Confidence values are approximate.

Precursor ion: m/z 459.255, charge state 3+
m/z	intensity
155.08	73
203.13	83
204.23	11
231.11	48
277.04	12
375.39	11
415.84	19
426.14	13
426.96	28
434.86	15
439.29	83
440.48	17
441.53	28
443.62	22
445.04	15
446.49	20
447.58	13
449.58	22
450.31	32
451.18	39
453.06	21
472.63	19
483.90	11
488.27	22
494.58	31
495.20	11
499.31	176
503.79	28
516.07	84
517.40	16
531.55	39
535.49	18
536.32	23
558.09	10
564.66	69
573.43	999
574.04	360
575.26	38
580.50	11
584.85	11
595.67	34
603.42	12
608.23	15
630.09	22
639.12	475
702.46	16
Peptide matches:
#1 VMDSLKVDLIDK | almost certain
PTMs: none; Molecular formula: C60H106N14O20S; Bond coverage: 4 of 11; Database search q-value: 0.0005
Peak assignments: [(203.13, "a2+"), (231.11, "b2+"), (488.27, "y4+"), (516.07, "y9++"), (573.43, "y10++"), (639.12, "y11++")]

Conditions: Organisms in this study: Bathymodiolus thermophilus and Bathymodiolus azoricus. The sample: material: gill tissue. The protease used was trypsin. Fragment tolerance: 0.5 m/z.